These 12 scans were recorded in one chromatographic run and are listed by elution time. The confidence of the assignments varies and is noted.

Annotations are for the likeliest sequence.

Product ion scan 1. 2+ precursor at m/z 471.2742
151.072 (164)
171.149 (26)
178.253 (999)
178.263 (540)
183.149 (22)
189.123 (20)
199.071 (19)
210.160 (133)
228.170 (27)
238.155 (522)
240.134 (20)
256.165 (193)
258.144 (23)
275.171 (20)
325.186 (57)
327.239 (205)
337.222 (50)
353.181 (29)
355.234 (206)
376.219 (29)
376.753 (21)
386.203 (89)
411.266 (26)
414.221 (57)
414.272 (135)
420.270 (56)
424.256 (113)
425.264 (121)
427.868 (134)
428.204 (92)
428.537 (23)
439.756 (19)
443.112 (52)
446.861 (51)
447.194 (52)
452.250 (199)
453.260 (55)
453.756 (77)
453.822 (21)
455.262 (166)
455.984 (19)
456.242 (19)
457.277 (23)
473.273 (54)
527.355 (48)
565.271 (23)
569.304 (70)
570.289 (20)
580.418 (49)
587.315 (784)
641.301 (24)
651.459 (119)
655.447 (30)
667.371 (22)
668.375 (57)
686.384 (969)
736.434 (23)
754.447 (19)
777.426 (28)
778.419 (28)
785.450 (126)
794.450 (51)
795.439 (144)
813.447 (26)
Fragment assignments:
- y2 +QK, 275.171
- y3 +T, 376.219
- y4 +P, 473.273
- y5 +N, 587.315
- b3 +QLL, 355.234
- b6 +NPT, 667.371
- b7 +Q, 795.439
- y2-NH3, 258.144
- y4-H2O, 455.262
- y4-NH3, 456.242
- y5-H2O, 569.304
- y5-NH3, 570.289
- b3-H2O, 337.222
- b4-NH3, 452.250
- b7-H2O, 777.426
- b7-NH3, 778.419
- a3, 327.239
- LNP internal, 325.186
Best match: QLLNPTQK
P(correct): 95%
Calculated monoisotopic mass: 940.5342 Da | Taxon: Homo sapiens

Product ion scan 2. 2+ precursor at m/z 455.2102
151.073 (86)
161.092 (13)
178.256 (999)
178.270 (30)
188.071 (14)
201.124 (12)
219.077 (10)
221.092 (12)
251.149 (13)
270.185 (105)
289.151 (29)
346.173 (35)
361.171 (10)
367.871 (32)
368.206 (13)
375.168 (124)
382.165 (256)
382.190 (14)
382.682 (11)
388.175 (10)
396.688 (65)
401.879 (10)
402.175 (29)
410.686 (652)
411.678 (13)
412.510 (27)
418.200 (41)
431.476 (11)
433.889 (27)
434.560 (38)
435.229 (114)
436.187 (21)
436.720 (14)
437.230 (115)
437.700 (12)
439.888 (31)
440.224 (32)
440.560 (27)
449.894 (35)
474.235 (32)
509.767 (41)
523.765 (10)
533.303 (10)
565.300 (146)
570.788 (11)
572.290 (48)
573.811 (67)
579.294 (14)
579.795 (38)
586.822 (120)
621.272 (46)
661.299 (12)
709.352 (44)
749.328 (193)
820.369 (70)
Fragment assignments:
- y2 +AA, 161.092
- y3 +Q, 289.151
- y4 +M[Oxidation], 436.187
- y6 +PQ, 661.299
- b3 +FTP, 346.173
- b4 +Q, 474.235
- b5 +M[Oxidation], 621.272
- b6 +Q, 749.328
- b7 +A, 820.369
Best match: FTPQM[Oxidation]QAA
P(correct): 90%
Calculated monoisotopic mass: 908.4062 Da | Taxon: Homo sapiens

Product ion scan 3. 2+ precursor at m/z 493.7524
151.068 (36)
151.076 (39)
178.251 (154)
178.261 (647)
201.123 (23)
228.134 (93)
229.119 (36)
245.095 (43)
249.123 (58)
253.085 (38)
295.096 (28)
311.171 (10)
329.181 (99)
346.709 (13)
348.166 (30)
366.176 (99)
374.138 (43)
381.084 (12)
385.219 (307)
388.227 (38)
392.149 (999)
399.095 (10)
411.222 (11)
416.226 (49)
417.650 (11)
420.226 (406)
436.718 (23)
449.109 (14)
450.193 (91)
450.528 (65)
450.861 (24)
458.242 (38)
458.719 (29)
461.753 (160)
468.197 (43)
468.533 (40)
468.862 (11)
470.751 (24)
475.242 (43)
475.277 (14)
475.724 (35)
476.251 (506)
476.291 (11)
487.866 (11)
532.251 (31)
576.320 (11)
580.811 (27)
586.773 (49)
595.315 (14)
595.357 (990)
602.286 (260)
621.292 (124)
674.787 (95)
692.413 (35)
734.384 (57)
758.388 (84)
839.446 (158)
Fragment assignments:
- y2 +M[Oxidation]E, 295.096
- y3 +P, 392.149
- y5 +PL, 602.286
- y6 +R, 758.388
- b2 +VE, 229.119
- b3 +R, 385.219
- b5 +PL, 595.357
- b6 +P, 692.413
- b6^2, 346.709
- b7 +M[Oxidation], 839.446
- b7^2, 420.226
- y3-H2O, 374.138
- b7-H2O^2, 411.222
- a2, 201.123
- prec-CH4SO^2, 461.753
- PM[Oxidation] internal, 245.095
Best match: VERPLPM[Oxidation]E
P(correct): 98%
Calculated monoisotopic mass: 985.4903 Da | Taxon: Homo sapiens

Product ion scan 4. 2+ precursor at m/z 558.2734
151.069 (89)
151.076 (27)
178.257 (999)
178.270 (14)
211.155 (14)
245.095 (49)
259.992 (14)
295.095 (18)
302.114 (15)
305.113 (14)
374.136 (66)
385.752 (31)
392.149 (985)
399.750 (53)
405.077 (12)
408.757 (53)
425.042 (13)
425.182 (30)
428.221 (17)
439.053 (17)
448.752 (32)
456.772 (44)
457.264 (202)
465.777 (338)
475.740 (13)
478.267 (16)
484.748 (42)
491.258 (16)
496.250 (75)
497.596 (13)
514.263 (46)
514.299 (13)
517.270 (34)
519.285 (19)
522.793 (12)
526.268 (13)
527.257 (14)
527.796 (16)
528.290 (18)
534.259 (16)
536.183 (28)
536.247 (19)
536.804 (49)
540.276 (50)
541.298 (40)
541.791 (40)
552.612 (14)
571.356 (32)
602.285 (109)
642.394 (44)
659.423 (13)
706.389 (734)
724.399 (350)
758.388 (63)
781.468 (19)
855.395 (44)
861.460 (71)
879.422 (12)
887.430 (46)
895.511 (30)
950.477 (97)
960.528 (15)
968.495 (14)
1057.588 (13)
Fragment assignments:
- y2 +M[Oxidation]E, 295.095
- y3 +P, 392.149
- y5 +PL, 602.285
- y6 +R, 758.388
- y7 +E, 887.430
- b4, 514.263
- b6 +PL, 724.399
- b8 +PM[Oxidation], 968.495
- b8^2, 484.748
- y3-H2O, 374.136
- b4-H2O, 496.250
- b6-H2O, 706.389
- b8-H2O, 950.477
- b8-H2O^2, 475.740
- PM[Oxidation] internal, 245.095
Best match: EVERPLPM[Oxidation]E
P(correct): 99%
Calculated monoisotopic mass: 1114.5329 Da | Taxon: Homo sapiens

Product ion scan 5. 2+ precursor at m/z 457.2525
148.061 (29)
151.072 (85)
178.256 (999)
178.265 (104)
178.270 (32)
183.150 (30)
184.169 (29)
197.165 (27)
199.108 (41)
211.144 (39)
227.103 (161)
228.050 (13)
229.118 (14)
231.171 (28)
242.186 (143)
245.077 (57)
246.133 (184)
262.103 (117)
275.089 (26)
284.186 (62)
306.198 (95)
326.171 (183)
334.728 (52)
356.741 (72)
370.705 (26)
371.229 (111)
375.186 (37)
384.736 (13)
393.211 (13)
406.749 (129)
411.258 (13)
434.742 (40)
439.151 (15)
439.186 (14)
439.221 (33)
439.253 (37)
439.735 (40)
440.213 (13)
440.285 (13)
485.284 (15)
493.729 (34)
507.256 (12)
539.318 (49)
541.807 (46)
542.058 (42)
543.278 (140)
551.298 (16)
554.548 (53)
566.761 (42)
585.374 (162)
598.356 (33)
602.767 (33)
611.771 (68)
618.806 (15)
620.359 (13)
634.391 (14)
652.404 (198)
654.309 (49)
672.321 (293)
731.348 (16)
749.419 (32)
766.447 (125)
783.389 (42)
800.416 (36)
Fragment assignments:
- y1 +E, 148.061
- y2 +N, 262.103
- y3 +L, 375.186
- y5 +PA, 543.278
- y6 +E, 672.321
- y7 +K, 800.416
- b2 +LK, 242.186
- b3 +E, 371.229
- b5 +PA, 539.318
- b6 +L, 652.404
- b7 +N, 766.447
- y2-NH3, 245.077
- y6-H2O, 654.309
- y7-NH3, 783.389
- b6-H2O, 634.391
- b7-NH3, 749.419
Best match: LKEPALNE
P(correct): 99%
Calculated monoisotopic mass: 912.4916 Da | Taxon: Homo sapiens

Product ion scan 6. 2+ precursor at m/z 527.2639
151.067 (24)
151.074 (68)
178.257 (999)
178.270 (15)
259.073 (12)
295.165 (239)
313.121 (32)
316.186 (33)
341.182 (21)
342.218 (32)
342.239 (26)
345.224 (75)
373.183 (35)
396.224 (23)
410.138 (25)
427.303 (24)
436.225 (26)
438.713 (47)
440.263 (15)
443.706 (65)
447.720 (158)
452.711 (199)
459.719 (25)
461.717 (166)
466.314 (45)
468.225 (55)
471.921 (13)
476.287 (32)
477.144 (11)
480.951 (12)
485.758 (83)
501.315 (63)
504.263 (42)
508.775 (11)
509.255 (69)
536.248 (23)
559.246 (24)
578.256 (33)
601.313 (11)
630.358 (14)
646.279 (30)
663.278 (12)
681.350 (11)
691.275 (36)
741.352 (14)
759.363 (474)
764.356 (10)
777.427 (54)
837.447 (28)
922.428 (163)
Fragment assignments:
- y2 +YL, 295.165
- y6, 681.350
- y7 +R, 837.447
- b3 +SER, 373.183
- b5 +EG, 559.246
- b6 +S, 646.279
- b7 +I, 759.363
- b8 +Y, 922.428
- b8^2, 461.717
- b7-H2O, 741.352
- b8-H2O^2, 452.711
Best match: SEREGSIYL
P(correct): 99%
Calculated monoisotopic mass: 1052.5138 Da | Taxon: Homo sapiens

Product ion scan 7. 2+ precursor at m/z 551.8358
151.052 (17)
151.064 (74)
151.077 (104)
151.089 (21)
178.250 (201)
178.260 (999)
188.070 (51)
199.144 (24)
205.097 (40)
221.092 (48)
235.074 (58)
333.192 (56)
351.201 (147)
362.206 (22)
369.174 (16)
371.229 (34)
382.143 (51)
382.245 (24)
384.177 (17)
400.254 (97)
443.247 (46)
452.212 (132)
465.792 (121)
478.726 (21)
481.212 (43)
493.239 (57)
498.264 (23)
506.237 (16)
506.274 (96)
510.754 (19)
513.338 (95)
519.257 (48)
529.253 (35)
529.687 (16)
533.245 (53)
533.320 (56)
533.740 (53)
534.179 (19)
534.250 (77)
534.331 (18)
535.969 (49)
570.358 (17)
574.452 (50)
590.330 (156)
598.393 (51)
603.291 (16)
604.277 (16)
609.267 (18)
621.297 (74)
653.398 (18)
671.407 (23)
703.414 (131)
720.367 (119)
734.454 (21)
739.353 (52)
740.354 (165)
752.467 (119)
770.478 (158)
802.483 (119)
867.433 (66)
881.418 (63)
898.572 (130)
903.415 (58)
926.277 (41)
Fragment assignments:
- y1 +W, 205.097
- y2 +K, 333.192
- y5 +GTV, 590.330
- y6 +L, 703.414
- y7 +V, 802.483
- y8^2 +K, 465.792
- b4, 400.254
- b5 +L, 513.338
- b6 +G, 570.358
- b7 +T, 671.407
- b8 +V, 770.478
- b9 +K, 898.572
- b4-H2O, 382.245
- b7-H2O, 653.398
- b8-H2O, 752.467
- VLGT internal, 371.229
Best match: ATKVLGTVKW
P(correct): 99%
Calculated monoisotopic mass: 1101.6546 Da

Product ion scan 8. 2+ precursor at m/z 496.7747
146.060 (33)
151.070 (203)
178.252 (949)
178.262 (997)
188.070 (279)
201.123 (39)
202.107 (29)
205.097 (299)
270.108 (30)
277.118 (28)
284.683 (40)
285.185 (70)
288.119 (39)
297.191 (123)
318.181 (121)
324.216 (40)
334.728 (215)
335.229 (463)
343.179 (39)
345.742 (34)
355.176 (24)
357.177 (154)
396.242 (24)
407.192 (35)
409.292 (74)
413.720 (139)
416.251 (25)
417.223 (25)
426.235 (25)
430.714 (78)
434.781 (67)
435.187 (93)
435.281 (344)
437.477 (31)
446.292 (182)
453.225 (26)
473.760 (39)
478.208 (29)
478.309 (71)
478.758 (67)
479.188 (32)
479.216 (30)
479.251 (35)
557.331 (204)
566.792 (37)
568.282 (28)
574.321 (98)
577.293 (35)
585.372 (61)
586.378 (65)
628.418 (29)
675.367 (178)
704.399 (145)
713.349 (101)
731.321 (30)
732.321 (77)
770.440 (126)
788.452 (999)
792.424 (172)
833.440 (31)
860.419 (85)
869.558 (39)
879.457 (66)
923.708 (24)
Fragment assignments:
- y1 +W, 205.097
- y2 +L, 318.181
- y5 +SAT, 577.293
- y7 +KS, 792.424
- y8 +S, 879.457
- b2 +LS, 201.123
- b4 +KS, 416.251
- b6 +SA, 574.321
- b7 +T, 675.367
- b8 +L, 788.452
- b8-H2O, 770.440
Best match: LSKSSATLW
P(correct): 99%
Calculated monoisotopic mass: 991.5338 Da | Taxon: Homo sapiens

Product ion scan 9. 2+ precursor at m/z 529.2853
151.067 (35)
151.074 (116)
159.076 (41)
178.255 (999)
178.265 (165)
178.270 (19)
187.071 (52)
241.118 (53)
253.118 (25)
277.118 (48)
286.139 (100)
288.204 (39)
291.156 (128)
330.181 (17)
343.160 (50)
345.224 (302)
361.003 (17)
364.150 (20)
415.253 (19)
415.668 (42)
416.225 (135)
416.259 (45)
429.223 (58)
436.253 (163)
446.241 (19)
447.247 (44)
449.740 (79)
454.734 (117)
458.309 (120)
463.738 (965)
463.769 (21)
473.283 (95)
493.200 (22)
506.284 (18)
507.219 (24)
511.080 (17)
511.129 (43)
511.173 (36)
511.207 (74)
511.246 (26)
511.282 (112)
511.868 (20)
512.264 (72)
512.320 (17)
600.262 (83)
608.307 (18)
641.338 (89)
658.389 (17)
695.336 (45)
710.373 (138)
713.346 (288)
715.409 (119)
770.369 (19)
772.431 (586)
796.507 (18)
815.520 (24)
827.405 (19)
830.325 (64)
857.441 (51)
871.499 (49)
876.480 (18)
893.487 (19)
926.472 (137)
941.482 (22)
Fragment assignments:
- y2 +RL, 288.204
- y3 +G, 345.224
- y4 +L, 458.309
- y6 +EA, 658.389
- y7 +G, 715.409
- y8 +G, 772.431
- y9 +V, 871.499
- y9^2, 436.253
- b2 +DA, 187.071
- b3 +V, 286.139
- b4 +G, 343.160
- b7 +GEA, 600.262
- b8 +L, 713.346
- b9 +G, 770.369
- b10 +R, 926.472
- b10^2, 463.738
- y5-NH3, 512.320
- b8-H2O, 695.336
- b10-H2O^2, 454.734
- a2, 159.076
Best match: DAVGGEALGRL
P(correct): 99%
Calculated monoisotopic mass: 1056.5564 Da | Taxon: Homo sapiens

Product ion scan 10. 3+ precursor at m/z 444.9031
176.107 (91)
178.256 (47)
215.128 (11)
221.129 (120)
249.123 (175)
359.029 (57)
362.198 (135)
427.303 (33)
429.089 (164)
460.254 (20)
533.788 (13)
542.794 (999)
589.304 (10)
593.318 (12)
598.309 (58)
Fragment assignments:
- y10^2, 542.794
- y10^3, 362.198
- y11^2 +T, 593.318
- b2 +FT, 249.123
- y10-H2O^2, 533.788
- a2, 221.129
Best match: FTPAVHASLDKF
P(correct): 60%

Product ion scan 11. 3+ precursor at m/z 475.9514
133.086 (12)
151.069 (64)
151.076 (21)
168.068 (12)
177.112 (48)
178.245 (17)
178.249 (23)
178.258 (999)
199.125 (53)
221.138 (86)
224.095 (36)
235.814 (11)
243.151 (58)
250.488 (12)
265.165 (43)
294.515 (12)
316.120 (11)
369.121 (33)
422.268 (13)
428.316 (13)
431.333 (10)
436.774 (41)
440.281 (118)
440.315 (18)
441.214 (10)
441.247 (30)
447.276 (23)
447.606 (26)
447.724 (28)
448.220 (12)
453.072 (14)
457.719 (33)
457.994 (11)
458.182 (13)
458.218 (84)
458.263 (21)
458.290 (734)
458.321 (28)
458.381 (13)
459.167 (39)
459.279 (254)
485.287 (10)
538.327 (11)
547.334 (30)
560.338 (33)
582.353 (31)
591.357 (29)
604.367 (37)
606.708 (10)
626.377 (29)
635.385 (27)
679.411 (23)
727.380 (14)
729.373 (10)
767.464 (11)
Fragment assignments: no assignments
Best match: none found

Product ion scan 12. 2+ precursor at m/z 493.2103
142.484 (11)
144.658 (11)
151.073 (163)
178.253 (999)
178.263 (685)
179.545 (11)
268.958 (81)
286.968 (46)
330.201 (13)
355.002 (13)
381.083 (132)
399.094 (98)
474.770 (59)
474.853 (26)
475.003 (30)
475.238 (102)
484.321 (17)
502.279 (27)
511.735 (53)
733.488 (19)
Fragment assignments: no assignments
Best match: no peptide assigned

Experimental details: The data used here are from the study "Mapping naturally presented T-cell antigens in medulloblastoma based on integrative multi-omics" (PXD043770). Sample: Homo sapiens. Sample details: material: brain tumor tissue; clinical group: medulloblastoma; extract: HLA class I immunoprecipitation (W6/32). Undigested sample; no protease applied. Instrument: Orbitrap Fusion Lumos; fragmentation: CID.